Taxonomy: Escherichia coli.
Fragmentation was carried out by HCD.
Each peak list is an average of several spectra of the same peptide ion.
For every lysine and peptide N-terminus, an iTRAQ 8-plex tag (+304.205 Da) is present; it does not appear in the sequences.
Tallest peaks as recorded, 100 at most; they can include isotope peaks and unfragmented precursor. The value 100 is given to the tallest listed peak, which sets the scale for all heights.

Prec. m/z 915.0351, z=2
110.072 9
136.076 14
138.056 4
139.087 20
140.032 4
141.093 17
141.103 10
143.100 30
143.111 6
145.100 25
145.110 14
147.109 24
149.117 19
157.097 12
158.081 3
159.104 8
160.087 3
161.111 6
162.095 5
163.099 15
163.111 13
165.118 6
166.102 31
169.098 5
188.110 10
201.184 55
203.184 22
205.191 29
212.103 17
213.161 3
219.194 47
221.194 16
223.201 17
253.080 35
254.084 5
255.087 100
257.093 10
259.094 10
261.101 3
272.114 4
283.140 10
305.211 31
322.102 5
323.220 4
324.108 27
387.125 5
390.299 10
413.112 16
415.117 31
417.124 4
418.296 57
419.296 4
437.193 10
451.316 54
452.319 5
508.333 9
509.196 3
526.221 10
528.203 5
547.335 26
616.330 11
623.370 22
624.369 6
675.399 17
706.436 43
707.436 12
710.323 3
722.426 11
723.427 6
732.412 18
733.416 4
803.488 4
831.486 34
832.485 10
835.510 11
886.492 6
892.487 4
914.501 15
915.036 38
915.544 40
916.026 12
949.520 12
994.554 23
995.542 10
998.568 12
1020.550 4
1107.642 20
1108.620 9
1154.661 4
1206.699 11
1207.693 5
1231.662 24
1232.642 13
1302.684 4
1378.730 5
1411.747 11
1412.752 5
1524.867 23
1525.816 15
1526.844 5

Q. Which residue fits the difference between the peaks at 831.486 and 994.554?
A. The peaks are 163.068 apart, matching tyrosine (Y) with residue mass 163.063.

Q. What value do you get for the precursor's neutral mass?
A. That works out to 1828.056 Da: (m/z − 1.00728) × 2.

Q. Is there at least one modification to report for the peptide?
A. Modifications to report: none.

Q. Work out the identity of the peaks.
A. 451.316 [y1] | 623.370 [y3] | 722.426 [y4] | 835.510 [y5] | 998.568 [y6] | 1154.661 [y8] | 1411.747 [y10] | 418.296 [b1] | 547.335 [b2] | 675.399 [b3] | 732.412 [b4] | 831.486 [b5] | 994.554 [b6] | 1107.642 [b7] | 1206.699 [b8] | 1378.730 [b10] | 390.299 [a1] | 803.488 [a5] | 915.036 [precursor^2+] | 136.076 [imm. Y] | 305.211 [intact tag] | 419.296 [b1 iso1] | 452.319 [y1 iso1] | 624.369 [y3 iso1] | 723.427 [y4 iso1] | 733.416 [b4 iso1] | 832.485 [b5 iso1] | 915.544 [precursor^2+ iso1] | 995.542 [b6 iso1] | 1207.693 [b8 iso1] | 1412.752 [y10 iso1]

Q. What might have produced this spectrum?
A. IEQGVYLVGDK (confidence 0.99)

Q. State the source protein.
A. Exu regulon transcriptional regulator (exuR, P0ACL2), residues 21 to 31.

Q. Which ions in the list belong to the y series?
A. y1, y3, y4, y5, y6, y8 and y10.

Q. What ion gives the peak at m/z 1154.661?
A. The identity of the m/z 1154.661 peak is y8: the last 8 residues (GVYLVGDK), charge 1+.

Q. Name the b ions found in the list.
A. b1, b2, b3, b4, b5, b6, b7, b8 and b10.